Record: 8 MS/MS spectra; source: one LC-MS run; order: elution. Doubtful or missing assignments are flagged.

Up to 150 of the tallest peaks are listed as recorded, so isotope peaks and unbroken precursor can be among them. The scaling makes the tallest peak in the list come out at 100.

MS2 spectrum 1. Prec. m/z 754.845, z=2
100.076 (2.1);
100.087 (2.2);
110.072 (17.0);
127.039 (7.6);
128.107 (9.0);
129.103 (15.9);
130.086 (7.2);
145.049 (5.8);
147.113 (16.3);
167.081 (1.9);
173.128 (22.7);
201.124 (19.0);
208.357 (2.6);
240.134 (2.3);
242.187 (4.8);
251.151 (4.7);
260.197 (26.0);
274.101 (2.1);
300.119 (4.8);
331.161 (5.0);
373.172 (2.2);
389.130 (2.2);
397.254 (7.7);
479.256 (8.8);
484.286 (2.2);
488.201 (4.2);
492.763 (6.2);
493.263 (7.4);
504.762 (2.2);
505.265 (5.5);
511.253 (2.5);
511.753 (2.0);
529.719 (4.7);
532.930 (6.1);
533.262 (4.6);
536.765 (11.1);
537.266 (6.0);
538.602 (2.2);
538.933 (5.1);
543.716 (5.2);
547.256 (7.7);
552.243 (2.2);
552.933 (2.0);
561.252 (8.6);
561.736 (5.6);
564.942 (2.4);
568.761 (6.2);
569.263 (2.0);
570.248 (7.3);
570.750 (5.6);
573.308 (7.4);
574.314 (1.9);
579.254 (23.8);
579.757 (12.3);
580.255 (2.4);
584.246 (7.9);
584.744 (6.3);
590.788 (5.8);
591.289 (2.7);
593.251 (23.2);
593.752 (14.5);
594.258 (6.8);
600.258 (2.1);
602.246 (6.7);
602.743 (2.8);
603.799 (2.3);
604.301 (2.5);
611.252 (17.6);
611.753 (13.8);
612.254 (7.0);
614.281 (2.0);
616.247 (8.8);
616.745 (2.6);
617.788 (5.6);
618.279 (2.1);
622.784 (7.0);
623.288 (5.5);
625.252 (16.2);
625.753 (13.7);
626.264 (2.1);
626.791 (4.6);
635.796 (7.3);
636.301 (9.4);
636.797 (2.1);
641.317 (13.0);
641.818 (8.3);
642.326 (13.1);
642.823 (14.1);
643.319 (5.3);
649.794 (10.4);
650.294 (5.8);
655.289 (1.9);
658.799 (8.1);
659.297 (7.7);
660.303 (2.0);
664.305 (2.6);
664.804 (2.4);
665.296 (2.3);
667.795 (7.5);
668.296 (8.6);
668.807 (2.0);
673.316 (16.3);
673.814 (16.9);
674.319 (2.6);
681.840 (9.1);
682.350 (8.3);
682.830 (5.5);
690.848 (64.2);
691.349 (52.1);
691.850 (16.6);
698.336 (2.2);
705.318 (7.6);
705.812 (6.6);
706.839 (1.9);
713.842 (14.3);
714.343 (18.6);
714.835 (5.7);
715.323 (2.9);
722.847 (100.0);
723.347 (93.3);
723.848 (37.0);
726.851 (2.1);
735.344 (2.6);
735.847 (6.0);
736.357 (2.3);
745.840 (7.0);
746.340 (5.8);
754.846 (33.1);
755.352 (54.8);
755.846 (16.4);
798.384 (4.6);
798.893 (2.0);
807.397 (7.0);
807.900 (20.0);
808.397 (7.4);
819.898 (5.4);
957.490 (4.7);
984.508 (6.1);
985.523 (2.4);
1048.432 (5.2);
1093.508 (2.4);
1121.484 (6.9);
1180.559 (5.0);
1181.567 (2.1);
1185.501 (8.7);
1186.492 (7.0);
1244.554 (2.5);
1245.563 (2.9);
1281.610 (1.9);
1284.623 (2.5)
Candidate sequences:
* VTGDDSM(+15.99)RM(+15.99)SHLK (prob. 99%)
Explained peaks:
147.113,y1
260.197,y2
397.254,y3
484.286,y4
511.253,y8^2
568.761,y9^2
626.264,y10^2
705.318,y12^2
201.124,b2
373.172,b4
488.201,b5
625.252,b11^2
129.103,y1-18
130.086,y1-17
242.187,y2-18
957.490,y8-64
536.765,y9-64^2
673.316,y12-64^2
240.134,b3-18
1048.432,b10-64
1185.501,b11-64
616.247,b11-18^2
173.128,a2
722.847,precursor-64^2
745.840,precursor-18^2
754.846,precursor^2
110.072,H immonium
511.753,y8^2 isotope
537.266,y9-64^2 isotope
569.263,y9^2 isotope
616.745,b11-18^2 isotope
625.753,b11^2 isotope
673.814,y12-64^2 isotope
674.319,y12-64^2 2nd isotope
723.347,precursor-64^2 isotope
723.848,precursor-64^2 2nd isotope
746.340,precursor-18^2 isotope
755.352,precursor^2 isotope

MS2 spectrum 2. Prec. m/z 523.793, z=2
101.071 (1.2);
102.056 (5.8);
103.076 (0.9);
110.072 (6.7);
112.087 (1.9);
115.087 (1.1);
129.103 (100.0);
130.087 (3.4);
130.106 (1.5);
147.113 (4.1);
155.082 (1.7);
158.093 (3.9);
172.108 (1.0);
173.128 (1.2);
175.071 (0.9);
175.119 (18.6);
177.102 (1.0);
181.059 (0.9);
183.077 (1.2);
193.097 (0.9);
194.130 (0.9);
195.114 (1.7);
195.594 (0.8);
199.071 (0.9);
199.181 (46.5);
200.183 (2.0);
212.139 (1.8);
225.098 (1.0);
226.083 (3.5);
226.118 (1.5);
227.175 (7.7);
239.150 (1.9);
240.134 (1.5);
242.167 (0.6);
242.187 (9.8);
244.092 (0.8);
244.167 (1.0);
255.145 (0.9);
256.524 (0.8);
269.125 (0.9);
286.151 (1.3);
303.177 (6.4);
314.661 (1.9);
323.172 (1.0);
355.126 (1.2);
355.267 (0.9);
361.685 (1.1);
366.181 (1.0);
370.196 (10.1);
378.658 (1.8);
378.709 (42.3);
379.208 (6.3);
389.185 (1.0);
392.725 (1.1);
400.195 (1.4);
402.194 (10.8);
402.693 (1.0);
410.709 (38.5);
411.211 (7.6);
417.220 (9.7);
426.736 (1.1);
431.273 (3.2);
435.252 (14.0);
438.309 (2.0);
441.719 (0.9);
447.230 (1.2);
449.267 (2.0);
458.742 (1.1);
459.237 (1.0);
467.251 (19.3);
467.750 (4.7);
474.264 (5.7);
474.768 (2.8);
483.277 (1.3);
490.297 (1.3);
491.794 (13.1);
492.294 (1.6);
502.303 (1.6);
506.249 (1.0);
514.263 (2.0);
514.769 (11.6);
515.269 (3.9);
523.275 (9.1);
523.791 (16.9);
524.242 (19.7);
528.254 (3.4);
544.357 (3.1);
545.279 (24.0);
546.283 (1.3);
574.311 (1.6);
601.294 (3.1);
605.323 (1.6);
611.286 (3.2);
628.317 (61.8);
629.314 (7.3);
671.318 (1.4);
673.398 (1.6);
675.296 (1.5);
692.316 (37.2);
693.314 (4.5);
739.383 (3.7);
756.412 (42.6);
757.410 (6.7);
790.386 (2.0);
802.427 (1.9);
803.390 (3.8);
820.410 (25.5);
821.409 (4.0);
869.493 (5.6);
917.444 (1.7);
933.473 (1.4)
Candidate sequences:
* LLKM(+15.99)QNQR (prob. 99%)
Explained peaks:
175.119,y1
303.177,y2
417.220,y3
545.279,y4
692.316,y5
820.410,y6
410.709,y6^2
467.251,y7^2
227.175,b2
355.267,b3
502.303,b4
158.093,y1-17
286.151,y2-17
400.195,y3-17
528.254,y4-17
628.317,y5-64
756.412,y6-64
803.390,y6-17
378.709,y6-64^2
402.194,y6-17^2
869.493,y7-64
435.252,y7-64^2
458.742,y7-17^2
438.309,b4-64
199.181,a2
491.794,precursor-64^2
523.791,precursor^2
101.071,Q immonium
112.087,R-17 immonium
200.183,a2 isotope
379.208,y6-64^2 isotope
402.693,y6-17^2 isotope
411.211,y6^2 isotope
467.750,y7^2 isotope
492.294,precursor-64^2 isotope
546.283,y4 isotope
629.314,y5-64 isotope
693.314,y5 isotope
757.410,y6-64 isotope
821.409,y6 isotope

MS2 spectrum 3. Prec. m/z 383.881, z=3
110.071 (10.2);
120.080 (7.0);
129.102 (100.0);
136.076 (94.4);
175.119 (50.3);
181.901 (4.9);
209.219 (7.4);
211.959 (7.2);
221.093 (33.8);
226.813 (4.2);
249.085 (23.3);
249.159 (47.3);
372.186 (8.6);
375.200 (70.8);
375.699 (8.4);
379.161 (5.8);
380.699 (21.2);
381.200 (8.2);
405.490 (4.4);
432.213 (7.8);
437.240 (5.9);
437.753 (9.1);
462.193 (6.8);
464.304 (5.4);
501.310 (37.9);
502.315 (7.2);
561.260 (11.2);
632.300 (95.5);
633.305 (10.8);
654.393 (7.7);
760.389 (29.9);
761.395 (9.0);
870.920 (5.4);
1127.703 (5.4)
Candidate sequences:
* LYLKAEQER (prob. 99%)
Explained peaks:
175.119,y1
432.213,y3
561.260,y4
632.300,y5
760.389,y6
380.699,y6^2
437.240,y7^2
372.186,y6-17^2
501.310,b4-17
249.159,a2
136.076,Y immonium
381.200,y6^2 isotope
502.315,b4-17 isotope
633.305,y5 isotope
761.395,y6 isotope

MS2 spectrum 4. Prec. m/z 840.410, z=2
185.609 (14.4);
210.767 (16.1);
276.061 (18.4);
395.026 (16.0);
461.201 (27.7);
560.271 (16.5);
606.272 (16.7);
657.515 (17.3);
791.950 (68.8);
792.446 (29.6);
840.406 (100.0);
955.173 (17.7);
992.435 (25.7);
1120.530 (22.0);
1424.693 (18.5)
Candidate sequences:
* SPFEVKVGTEC(+57.02)GNQK (prob. 90%)
Explained peaks:
606.272,y5
992.435,y9
1120.530,y10
461.201,b4
560.271,b5
840.406,precursor^2

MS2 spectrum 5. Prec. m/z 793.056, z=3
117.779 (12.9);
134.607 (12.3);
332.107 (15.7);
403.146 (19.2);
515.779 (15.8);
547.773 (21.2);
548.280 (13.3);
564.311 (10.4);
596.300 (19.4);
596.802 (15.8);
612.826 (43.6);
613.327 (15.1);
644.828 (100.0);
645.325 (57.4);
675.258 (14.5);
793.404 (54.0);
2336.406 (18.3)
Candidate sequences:
* (+42.01)-SSDASQGVITTPPPPSM(+15.99)PHKER (prob. 90%)
Explained peaks:
547.773,y9^2
596.300,y10^2
644.828,y11^2
332.107,b3
403.146,b4
675.258,b7
612.826,y11-64^2
596.802,y10^2 isotope
613.327,y11-64^2 isotope
645.325,y11^2 isotope

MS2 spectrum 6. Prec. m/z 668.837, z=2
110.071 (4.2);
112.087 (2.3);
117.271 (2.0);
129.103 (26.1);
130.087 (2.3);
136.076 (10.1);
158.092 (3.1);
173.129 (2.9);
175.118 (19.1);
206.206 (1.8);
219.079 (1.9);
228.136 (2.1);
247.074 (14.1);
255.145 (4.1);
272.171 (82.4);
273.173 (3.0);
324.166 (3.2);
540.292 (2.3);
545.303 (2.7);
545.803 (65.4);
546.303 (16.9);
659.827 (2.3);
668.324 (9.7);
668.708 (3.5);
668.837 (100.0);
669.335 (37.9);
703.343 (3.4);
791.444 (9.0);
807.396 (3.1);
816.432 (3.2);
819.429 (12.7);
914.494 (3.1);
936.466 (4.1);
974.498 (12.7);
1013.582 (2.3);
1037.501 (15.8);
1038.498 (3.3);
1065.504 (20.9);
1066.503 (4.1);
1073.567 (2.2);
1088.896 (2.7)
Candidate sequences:
* MDVGTIYREPR (prob. 90%)
Explained peaks:
175.118,y1
272.171,y2
545.803,y9^2
247.074,b2
936.466,b8
1065.504,b9
158.092,y1-17
255.145,y2-17
540.292,y4-17
816.432,y6-17
974.498,y8-17
1073.567,y9-17
219.079,a2
1037.501,a9
659.827,precursor-18^2
668.837,precursor^2
112.087,R-17 immonium
136.076,Y immonium
273.173,y2 isotope
546.303,y9^2 isotope
669.335,precursor^2 isotope
1038.498,a9 isotope
1066.503,b9 isotope

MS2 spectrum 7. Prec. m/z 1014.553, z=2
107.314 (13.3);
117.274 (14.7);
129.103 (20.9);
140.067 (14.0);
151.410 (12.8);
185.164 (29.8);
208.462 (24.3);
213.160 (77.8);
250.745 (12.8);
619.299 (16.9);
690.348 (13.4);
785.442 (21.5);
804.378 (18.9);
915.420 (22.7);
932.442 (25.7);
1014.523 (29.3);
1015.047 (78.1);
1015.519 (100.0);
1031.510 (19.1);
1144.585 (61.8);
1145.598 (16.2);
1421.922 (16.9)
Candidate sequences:
* VLVEDTKVLVQNAAGSQEK (prob. 90%)
Explained peaks:
619.299,y6
690.348,y7
804.378,y8
932.442,y9
1031.510,y10
1144.585,y11
213.160,b2
785.442,b7
129.103,y1-18
915.420,y9-17
185.164,a2
1145.598,y11 isotope

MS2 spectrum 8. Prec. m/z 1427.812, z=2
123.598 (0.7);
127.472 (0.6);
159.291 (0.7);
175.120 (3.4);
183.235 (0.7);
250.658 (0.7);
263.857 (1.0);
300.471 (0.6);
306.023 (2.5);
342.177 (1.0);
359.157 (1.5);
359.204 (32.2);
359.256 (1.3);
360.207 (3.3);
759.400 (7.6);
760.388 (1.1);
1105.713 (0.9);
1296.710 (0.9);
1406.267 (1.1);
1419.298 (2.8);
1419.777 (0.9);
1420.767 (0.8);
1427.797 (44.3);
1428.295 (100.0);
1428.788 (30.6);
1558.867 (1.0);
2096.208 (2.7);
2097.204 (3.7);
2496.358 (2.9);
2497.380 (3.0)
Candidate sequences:
* (-17.03)-QIGSVIRNPEILAIAPVLLDALTDPSR (prob. 60%)
Explained peaks:
175.120,y1
359.204,y3
759.400,y7
1296.710,y12
1558.867,b15
2096.208,b20
2496.358,b24
342.177,y3-17
1419.298,precursor-17^2
1427.797,precursor^2
360.207,y3 isotope
1428.295,precursor^2 isotope
1428.788,precursor^2 2nd isotope
2097.204,b20 isotope
2497.380,b24 isotope

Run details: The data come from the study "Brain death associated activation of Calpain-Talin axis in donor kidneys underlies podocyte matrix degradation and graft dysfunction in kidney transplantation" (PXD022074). The sample derives from Homo sapiens. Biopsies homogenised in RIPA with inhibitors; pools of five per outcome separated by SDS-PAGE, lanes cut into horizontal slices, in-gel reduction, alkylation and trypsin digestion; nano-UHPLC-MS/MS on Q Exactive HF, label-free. Recorded for this sample: run type: fraction series; material: kidney cortex biopsy, pooled; fraction: gel slice 04. The proteins underwent trypsin digestion. The mass spectrometer was Q Exactive HF.